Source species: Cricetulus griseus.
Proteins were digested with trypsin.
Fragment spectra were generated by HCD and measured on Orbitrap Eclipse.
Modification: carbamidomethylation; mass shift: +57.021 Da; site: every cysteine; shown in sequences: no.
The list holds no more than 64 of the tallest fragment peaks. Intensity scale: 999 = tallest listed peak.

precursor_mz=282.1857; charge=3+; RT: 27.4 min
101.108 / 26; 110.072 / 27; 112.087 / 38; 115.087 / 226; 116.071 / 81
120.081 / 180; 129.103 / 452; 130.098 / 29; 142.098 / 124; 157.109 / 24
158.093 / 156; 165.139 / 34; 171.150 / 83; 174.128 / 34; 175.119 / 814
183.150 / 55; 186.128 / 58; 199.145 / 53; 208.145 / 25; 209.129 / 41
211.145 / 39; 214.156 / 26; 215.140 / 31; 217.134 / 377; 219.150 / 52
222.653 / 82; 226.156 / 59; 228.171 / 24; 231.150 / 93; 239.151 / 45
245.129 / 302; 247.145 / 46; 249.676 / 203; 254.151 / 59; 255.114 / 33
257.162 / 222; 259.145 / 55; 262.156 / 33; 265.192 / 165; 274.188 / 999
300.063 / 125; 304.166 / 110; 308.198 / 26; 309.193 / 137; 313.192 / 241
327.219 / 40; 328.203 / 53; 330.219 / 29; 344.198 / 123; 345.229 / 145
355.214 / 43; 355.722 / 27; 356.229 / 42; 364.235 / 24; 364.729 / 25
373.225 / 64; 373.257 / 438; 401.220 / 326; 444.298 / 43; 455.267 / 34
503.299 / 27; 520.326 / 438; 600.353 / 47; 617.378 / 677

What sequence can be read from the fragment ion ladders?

The precursor at m/z 282.1857 with charge 3+ has a neutral mass of 843.535 Da.

From the C-terminus, the y series, with water plus one proton (19.018) as its origin:
y1 175.119: +156.101 = R
y2 274.188: +99.069 = V
y3 373.257: +99.069 = V
y4 520.326: +147.069 = F
y5 617.378: +97.052 = P
MH+ - last y ion: 227.16 = a gap that could be K + V

The steps fix (227.16 Da)PFVVR, where a mass stands for residues that they leave open.

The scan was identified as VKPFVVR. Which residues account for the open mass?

227.16 = VK (calculated 227.163)
The peptide's calculated mass is 843.533 Da.

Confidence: firm, 98%
Marked peaks: immonium K (101.108) | immonium R-NH3 (112.087) | immonium F (120.081) | y1-H2O (157.109) | y1-NH3 (158.093) | int(VV-CO) (171.150) | y1 (175.119) | int(VV) (199.145) | b2-NH3 (211.145) | int(PF-CO) (217.134) | int(FV-CO) (219.150) | int(KP) (226.156) | b2 (228.171) | int(PF) (245.129) | int(FV) (247.145) | y2-NH3 (257.162) | y2 (274.188) | b3-NH3 (308.198) | y5²⁺ (309.193) | int(PFV) (344.198) | y3-NH3 (356.229) | y6-NH3²⁺ (364.729) | int(KPF) (373.225) | y3 (373.257) | b4-NH3 (455.267) | y4-NH3 (503.299) | y4 (520.326) | y5-NH3 (600.353) | y5 (617.378)